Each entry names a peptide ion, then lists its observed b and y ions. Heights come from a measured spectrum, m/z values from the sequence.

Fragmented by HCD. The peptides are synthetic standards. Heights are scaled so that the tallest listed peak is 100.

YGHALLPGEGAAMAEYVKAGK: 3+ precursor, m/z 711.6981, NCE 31
147.113 = 16 y1
204.134 = 16 y2
275.171 = 26 y3
358.151 = 22 b3
403.266 = 34 y4
405.219 = 3 b8++
429.188 = 22 b4
433.243 = 10 y8++
469.740 = 13 b9++
498.251 = 62 b10++
498.763 = 41 y9++
502.335 = 20 y5
533.769 = 39 b11++
534.281 = 28 y10++
542.272 = 44 b5
569.288 = 19 b12++
569.800 = 14 y11++
598.311 = 3 y12++
634.808 = 2 b13++
655.356 = 100 b6
665.398 = 28 y6
670.327 = 3 b14++
691.343 = 5 y14++
734.848 = 3 b15++
739.869 = 47 y15++
752.409 = 4 b7
794.441 = 33 y7
796.411 = 9 y16++
809.430 = 11 b8
865.478 = 71 y8
938.473 = 9 b9
995.495 = 22 b10
996.518 = 45 y9
1066.532 = 16 b11
1067.555 = 29 y10
1137.569 = 23 b12
1195.614 = 8 y12
1381.678 = 3 y14
1478.731 = 3 y15

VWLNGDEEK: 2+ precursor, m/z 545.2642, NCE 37
147.113 = 14 y1
276.155 = 22 y2
286.155 = 55 b2
399.239 = 1 b3
405.198 = 18 y3
520.225 = 10 y4
577.246 = 39 y5
691.289 = 67 y6
804.373 = 100 y7
990.453 = 18 y8

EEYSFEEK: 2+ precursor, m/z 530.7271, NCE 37
147.113 = 100 y1
259.092 = 15 b2
276.155 = 24 y2
405.198 = 17 y3
552.266 = 30 y4
639.298 = 46 y5
802.362 = 23 y6

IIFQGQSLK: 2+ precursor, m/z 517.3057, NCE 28
147.113 = 2 y1
227.175 = 23 b2
260.197 = 1 y2
330.687 = 1 y6++
347.229 = 3 y3
374.244 = 2 b3
404.222 = 11 y7++
460.764 = 2 y8++
475.287 = 1 y4
502.302 = 1 b4
532.309 = 20 y5
559.324 = 1 b5
660.367 = 14 y6
774.414 = 1 b7
807.436 = 100 y7
920.520 = 12 y8

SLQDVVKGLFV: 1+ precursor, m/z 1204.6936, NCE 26
444.209 = 13 b4
543.277 = 43 b5
563.355 = 48 y5
642.346 = 40 b6
662.424 = 28 y6
770.441 = 11 b7
827.462 = 32 b8
940.546 = 100 b9
1087.615 = 45 b10

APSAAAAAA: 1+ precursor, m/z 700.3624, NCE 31
161.092 = 4 y2
169.097 = 10 b2
232.129 = 4 y3
256.129 = 41 b3
327.166 = 76 b4
374.203 = 3 y5
398.203 = 91 b5
469.241 = 100 b6
540.278 = 84 b7
611.315 = 29 b8
629.325 = 5 y8

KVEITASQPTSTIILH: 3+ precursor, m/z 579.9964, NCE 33
156.077 = 100 y1
228.171 = 2 b2
269.161 = 31 y2
286.176 = 7 b5++
342.208 = 6 y6++
357.213 = 7 b3
365.211 = 4 b7++
382.245 = 20 y3
441.258 = 26 y8++
470.297 = 15 b4
495.329 = 12 y4
571.345 = 17 b5
596.377 = 14 y5
642.382 = 32 b6
683.409 = 24 y6
729.414 = 18 b7
784.456 = 13 y7
857.473 = 22 b8
881.509 = 45 y8

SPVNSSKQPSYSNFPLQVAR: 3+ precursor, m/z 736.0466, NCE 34
175.119 = 22 y1
185.092 = 29 b2
246.156 = 6 y2
284.160 = 9 b3
342.214 = 15 y6++
345.224 = 8 y3
398.203 = 5 b4
415.748 = 5 y7++
473.283 = 10 y4
485.235 = 5 b5
506.757 = 2 b10++
572.267 = 3 b6
586.367 = 14 y5
631.804 = 3 b12++
683.420 = 100 y6
700.362 = 7 b7
828.421 = 13 b8
830.488 = 18 y7
861.452 = 4 y15++
944.531 = 12 y8
1016.510 = 3 b19++
1031.563 = 20 y9
1194.627 = 9 y10
1281.659 = 3 y11
1378.711 = 20 y12

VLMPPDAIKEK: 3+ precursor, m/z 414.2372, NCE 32
147.113 = 37 y1
213.160 = 42 b2
276.155 = 13 y2
400.729 = 32 y7++
404.250 = 17 y3
441.253 = 4 b4
449.256 = 100 y8++
517.334 = 6 y4
588.372 = 20 y5
703.398 = 14 y6
800.451 = 77 y7
897.504 = 30 y8

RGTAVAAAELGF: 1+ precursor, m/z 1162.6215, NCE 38
166.086 = 16 y1
223.108 = 20 y2
386.215 = 40 b4
485.283 = 37 b5
556.320 = 20 b6
627.357 = 25 b7
698.394 = 26 b8
827.437 = 100 b9
940.521 = 15 b10
997.543 = 42 b11

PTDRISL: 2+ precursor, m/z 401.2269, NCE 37
132.102 = 7 y1
199.108 = 3 b2
219.134 = 9 y2
235.622 = 13 b4++
292.164 = 1 b5++
314.135 = 1 b3
332.218 = 1 y3
335.680 = 1 b6++
470.236 = 11 b4
488.319 = 35 y4
603.346 = 27 y5
670.352 = 2 b6
704.394 = 100 y6

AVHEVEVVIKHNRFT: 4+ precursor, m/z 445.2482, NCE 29
120.066 = 3 y1
171.113 = 4 b2
219.111 = 2 b4++
268.645 = 2 b5++
269.143 = 1 y4++
305.843 = 1 y7+++
308.172 = 19 b3
333.166 = 10 b6++
337.672 = 29 y5++
338.866 = 11 y8+++
371.889 = 6 y9+++
382.701 = 1 b7++
401.720 = 42 y6++
414.903 = 1 y10+++
423.235 = 3 y3
437.214 = 44 b4
458.262 = 69 y7++
490.940 = 1 y12+++
507.796 = 100 y8++
536.283 = 37 b5
536.627 = 24 y13+++
537.278 = 36 y4
553.642 = 1 b14+++
557.330 = 55 y9++
569.649 = 6 y14+++
621.851 = 12 y10++
665.325 = 41 b6
671.385 = 3 y11++
674.337 = 51 y5
735.907 = 4 y12++
764.394 = 8 b7
802.432 = 20 y6
804.436 = 1 y13++
863.462 = 1 b8
915.516 = 6 y7
1014.584 = 1 y8

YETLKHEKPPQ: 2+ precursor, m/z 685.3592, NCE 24
147.076 = 2 y1
244.129 = 16 y2
293.113 = 7 b2
341.182 = 100 y3
368.193 = 1 y6++
394.161 = 12 b3
432.240 = 2 y7++
469.277 = 9 y4
488.782 = 3 y8++
507.245 = 8 b4
539.306 = 27 y9++
563.798 = 6 b9++
598.320 = 7 y5
603.828 = 4 y10++
612.325 = 14 b10++
635.340 = 9 b5
735.378 = 32 y6
772.399 = 3 b6
863.473 = 10 y7
901.441 = 12 b7
976.557 = 3 y8
1029.536 = 52 b8
1077.605 = 5 y9
1126.589 = 6 b9